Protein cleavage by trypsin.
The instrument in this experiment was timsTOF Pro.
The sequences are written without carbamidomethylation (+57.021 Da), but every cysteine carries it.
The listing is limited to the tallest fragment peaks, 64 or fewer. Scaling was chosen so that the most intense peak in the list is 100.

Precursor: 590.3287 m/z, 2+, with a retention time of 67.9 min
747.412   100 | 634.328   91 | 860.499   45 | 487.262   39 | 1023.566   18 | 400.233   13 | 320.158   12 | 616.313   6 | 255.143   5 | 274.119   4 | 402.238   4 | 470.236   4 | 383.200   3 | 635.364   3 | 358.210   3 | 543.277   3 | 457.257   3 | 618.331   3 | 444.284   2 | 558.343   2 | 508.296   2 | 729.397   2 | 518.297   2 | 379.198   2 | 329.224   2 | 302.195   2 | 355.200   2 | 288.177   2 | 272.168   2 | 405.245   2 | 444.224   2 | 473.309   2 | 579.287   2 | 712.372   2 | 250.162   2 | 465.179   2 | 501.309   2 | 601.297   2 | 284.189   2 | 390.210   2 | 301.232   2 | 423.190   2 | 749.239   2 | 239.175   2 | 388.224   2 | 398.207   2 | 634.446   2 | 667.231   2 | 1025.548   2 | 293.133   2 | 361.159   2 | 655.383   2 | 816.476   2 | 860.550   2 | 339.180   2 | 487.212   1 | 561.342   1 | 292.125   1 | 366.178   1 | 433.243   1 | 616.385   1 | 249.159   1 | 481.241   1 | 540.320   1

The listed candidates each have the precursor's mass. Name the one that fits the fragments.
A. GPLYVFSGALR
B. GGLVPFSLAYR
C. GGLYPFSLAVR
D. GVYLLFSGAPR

GVYLLFSGAPR, choice D. Matching the b and y ions to the spectrum gives 0 for A, 0 for B, 0 for C and 9 for D.

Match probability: 99%
Identified fragments:
y2 +PR 272.168
y4 +GA 400.233
y5 +S 487.262
y6 +F 634.328
y7 +L 747.412
y8 +L 860.499
y9 +Y 1023.566
b3 +GVY 320.158
b4 +L 433.243
y2-NH3 255.143
y4-NH3 383.200
y5-NH3 470.236
y6-H2O 616.313
y7-H2O 729.397
a4 405.245